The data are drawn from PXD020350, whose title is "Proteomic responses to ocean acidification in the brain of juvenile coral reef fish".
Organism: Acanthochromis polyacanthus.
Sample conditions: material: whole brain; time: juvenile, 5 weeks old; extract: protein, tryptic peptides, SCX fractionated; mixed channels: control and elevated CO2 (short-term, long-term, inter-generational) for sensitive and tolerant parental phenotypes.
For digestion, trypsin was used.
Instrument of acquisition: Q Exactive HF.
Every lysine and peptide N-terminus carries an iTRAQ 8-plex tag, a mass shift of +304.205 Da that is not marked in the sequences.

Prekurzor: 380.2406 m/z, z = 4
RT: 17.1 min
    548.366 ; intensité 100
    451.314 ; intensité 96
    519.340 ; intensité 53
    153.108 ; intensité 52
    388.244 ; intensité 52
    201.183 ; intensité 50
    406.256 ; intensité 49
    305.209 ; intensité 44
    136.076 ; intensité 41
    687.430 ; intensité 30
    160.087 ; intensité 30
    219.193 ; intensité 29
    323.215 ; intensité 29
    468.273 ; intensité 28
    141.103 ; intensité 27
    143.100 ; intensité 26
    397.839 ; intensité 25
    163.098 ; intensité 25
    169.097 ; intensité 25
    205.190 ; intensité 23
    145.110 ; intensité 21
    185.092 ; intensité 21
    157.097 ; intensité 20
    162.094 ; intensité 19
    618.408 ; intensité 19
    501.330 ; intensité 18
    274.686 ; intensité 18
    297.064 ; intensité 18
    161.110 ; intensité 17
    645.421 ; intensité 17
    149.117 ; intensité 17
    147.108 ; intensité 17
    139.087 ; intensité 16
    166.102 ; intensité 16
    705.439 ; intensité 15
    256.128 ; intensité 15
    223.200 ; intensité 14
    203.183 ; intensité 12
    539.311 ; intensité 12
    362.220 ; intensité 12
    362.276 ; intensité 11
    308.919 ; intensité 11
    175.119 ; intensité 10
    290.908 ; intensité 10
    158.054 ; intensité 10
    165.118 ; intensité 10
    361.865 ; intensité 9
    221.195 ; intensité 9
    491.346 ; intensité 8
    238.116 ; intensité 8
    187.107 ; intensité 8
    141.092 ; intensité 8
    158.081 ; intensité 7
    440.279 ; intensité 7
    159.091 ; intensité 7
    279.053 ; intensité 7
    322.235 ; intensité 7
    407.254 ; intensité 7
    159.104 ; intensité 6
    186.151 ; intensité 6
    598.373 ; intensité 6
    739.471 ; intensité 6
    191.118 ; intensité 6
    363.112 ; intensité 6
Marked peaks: 451.31 y1, 548.37 y2, 274.69 y2(2+), 645.42 y3, 323.22 y3(2+), 407.25 y5(2+), 406.26 b1, 519.34 b2, 618.41 b3, 705.44 b4, 501.33 b2-H2O, 687.43 b4-H2O, 491.35 a2, 238.12 int. SPA-H2O, 256.13 int. SPA, 305.21 tag ion
Match: TIVSPAPPK (probable, 90%)
Molecular formula: C56[13C]14H120N16[15N]2O18
Error: -6.9 ppm
Matched intensity: 39%
Bond coverage: 7 of 8
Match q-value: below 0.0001
Taxon: Acanthochromis polyacanthus
Order taken from the database: P5-A6